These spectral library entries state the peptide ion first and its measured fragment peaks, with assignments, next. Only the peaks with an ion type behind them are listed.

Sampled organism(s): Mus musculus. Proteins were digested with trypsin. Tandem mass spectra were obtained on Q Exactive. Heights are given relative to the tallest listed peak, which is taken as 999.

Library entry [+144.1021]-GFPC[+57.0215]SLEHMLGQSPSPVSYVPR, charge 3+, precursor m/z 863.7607
110.071:978 imm. H
120.081:57 imm. F
145.108:67 tag ion
157.097:53 int. SP-CO
169.134:99 int. PV-CO
174.135:76 a(1)
175.119:123 y(1)
185.092:79 int. SP
197.129:57 int. PV
202.130:216 b(1)
249.098:64 int. EH-H2O
255.145:170 y(2)-NH3
258.091:83 int. PC[+57.0215]
266.150:63 int. SPV-H2O
267.109:120 int. EH
269.106:79 int. HM
272.172:226 y(2)
284.160:111 int. SPV
321.204:172 a(2)
345.122:84 int. PC[+57.0215]S
349.199:297 b(2)
371.241:62 y(3)
381.213:70 int. PSPV
447.223:85 int. PVSY
458.208:49 int. PC[+57.0215]SL
527.749:49 b(8)-H2O^2+
534.304:56 y(4)
536.754:641 b(8)^2+
546.292:59 int. PVSYV
587.249:143 int. PC[+57.0215]SLE
602.270:101 b(9)^2+
606.283:114 b(4)
621.336:198 y(5)
658.817:53 b(10)^2+
665.320:51 a(5)
675.305:234 b(5)-H2O
687.327:48 b(11)^2+
693.315:238 b(5)
720.405:65 y(6)
724.309:84 int. PC[+57.0215]SLEH
778.403:91 a(6)
788.388:169 b(6)-H2O
806.399:214 b(6)
817.459:247 y(7)
904.490:104 y(8)
907.446:109 a(7)
935.442:999 b(7)
1001.542:594 y(9)
1072.500:106 b(8)
1088.572:233 y(10)
1199.606:63 y(11)-NH3
1216.627:64 y(11)
1256.635:51 y(12)-NH3
1273.652:322 y(12)
1386.739:202 y(13)
1517.781:66 y(14)
Assignment confidence: high

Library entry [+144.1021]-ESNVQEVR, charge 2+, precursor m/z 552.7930
102.055:42 imm. E
112.087:48 imm. R-NH3
145.108:224 tag ion
158.093:189 y(1)-NH3
175.119:748 y(1)
202.082:80 int. SN
228.134:46 int. VQ
246.157:351 a(1)
257.161:161 y(2)-NH3
258.109:99 int. QE
274.152:315 b(1)
274.187:999 y(2)
301.151:54 int. SNV
333.188:144 a(2)
357.177:78 int. VQE
361.184:95 b(2)
403.230:70 y(3)
447.233:78 a(3)
457.216:59 b(3)-H2O
475.227:627 b(3)
514.263:72 y(4)-NH3
531.289:192 y(4)
543.787:112 precursor-H2O^2+
544.281:153 precursor-NH3^2+
546.301:218 a(4)
574.296:478 b(4)
630.357:165 y(5)
674.361:45 a(5)
702.355:306 b(5)
727.374:65 y(6)-NH3
744.401:171 y(6)
831.435:986 y(7)
Assignment confidence: high

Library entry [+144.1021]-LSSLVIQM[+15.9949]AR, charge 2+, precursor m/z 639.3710
104.053:47 imm. M
145.108:572 tag ion
158.093:101 y(1)-NH3
175.119:424 y(1)
230.198:121 a(1)
246.156:92 y(2)
258.193:147 b(1)
329.193:47 y(3)-CH4SO
345.225:47 b(2)
387.225:61 int. SSLV
404.263:53 a(3)
414.247:162 b(3)-H2O
432.258:183 b(3)
457.251:89 y(4)-CH4SO
517.348:109 a(4)
527.332:222 b(4)-H2O
545.342:234 b(4)
570.336:219 y(5)-CH4SO
607.370:608 precursor-CH4SO^2+
634.334:65 y(5)
644.411:332 b(5)
669.405:329 y(6)-CH4SO
733.396:58 y(6)
757.495:86 b(6)
782.489:159 y(7)-CH4SO
869.521:253 y(8)-CH4SO
956.553:999 y(9)-CH4SO
1020.551:122 y(9)
Assignment confidence: high

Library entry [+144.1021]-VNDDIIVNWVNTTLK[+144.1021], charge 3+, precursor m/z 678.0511
145.109:160 tag ion
159.092:788 imm. W
213.160:47 int. IV
214.119:122 int. VN
215.139:59 int. TL
216.098:109 int. NT
273.135:112 int. NW-CO
291.215:534 y(1)
301.130:71 int. NW
404.299:300 y(2)
473.248:180 b(3)
505.346:226 y(3)
588.275:727 b(4)
606.396:175 y(4)
673.367:76 a(5)
701.360:999 b(5)
720.438:492 y(5)
814.443:561 b(6)
819.508:158 y(6)
913.511:175 b(7)
1027.556:93 b(8)
Assignment confidence: high

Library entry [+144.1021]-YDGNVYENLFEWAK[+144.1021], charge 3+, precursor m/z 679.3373
102.055:66 imm. E
120.081:374 imm. F
136.076:604 imm. Y
145.108:103 tag ion
159.092:261 imm. W
200.140:60 int. NL-CO
226.082:83 int. EN-H2O
228.134:35 int. NL
233.165:42 int. LF-CO
244.093:61 int. EN
249.123:74 int. FE-CO
261.160:33 int. LF
263.139:38 int. VY
265.118:51 int. YE-CO
266.156:36 y(3)-NH3^2+
277.118:69 int. FE
291.215:673 y(1)
293.113:107 int. YE
308.173:54 b(1)
362.252:637 y(2)
407.156:55 int. YEN
423.200:83 b(2)
480.221:38 b(3)
531.304:39 y(3)-NH3
548.332:535 y(3)
566.270:69 a(4)
594.265:827 b(4)
659.364:145 y(4)-H2O
665.338:205 a(5)
677.375:284 y(4)
693.333:999 b(5)
824.443:365 y(5)
828.402:57 a(6)
856.396:259 b(6)
937.531:36 y(6)
985.439:260 b(7)
1082.455:34 b(8)-NH3
1099.482:292 b(8)
1212.565:48 b(9)
Assignment confidence: high

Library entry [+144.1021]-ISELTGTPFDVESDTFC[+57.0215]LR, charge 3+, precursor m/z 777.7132
120.081:330 imm. F
133.043:77 imm. C(cam)
145.109:253 tag ion
158.092:61 y(1)-NH3
175.119:354 y(1)
217.134:395 int. PF-CO
230.198:85 a(1)
245.128:153 int. PF
258.193:206 b(1)
271.176:62 y(2)-NH3
288.203:186 y(2)
345.225:88 b(2)
360.155:999 int. PFD
446.273:125 a(3)
448.233:180 y(3)
456.258:72 b(3)-H2O
474.268:895 b(3)
559.357:144 a(4)
587.353:731 b(4)
595.302:232 y(4)
670.390:283 b(5)-H2O
678.340:63 y(5)-H2O
688.400:238 b(5)
696.350:682 y(5)
727.411:207 b(6)-H2O
745.422:381 b(6)
811.377:256 y(6)
818.475:115 a(7)
828.459:412 b(7)-H2O
846.470:305 b(7)
880.398:82 y(7)-H2O
898.409:655 y(7)
1009.440:141 y(8)-H2O
1027.451:562 y(8)
1126.519:227 y(9)
1205.623:61 b(10)
1241.548:244 y(10)
1388.617:90 y(11)
Assignment confidence: high